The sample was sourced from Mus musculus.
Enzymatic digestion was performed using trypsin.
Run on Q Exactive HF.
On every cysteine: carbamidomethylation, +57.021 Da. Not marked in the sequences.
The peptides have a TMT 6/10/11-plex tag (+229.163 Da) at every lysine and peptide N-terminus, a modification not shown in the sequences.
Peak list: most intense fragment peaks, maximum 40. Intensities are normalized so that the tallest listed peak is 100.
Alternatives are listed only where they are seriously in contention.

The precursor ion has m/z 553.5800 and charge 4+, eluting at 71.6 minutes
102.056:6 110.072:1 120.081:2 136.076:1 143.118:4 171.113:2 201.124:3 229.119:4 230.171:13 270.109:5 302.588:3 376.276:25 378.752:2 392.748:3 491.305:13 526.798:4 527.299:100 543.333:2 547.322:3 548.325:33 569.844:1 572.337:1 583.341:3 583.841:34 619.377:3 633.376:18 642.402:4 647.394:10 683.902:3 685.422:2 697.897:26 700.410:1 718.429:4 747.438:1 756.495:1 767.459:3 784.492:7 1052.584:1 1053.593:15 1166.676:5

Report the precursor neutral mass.
Neutral mass = 4 × (m/z − 1.00728) = 2210.291 Da.

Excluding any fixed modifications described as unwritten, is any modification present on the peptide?
No, nothing to report.

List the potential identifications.
1. ARDIVPGDIVEVAVGDK, 90%

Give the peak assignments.
102.06 E immonium, 143.12 int VA-CO, 171.11 int VA, 201.12 int DI-CO, 229.12 int DI, 230.17 tag ion, 270.11 int PGD, 376.28 y1, 392.75 b5²⁺, 491.31 y2, 527.30 b8²⁺, 548.33 y3, 572.34 b3, 583.84 b9²⁺, 633.38 b10²⁺, 647.39 y4, 685.42 b4, 697.90 b11²⁺, 718.43 y5, 747.44 b12²⁺, 756.50 a5, 767.46 b5-NH3, 784.49 b5, 1053.59 b8, 1166.68 b9

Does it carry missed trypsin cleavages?
The chain stayed uncut after R2, which makes 1.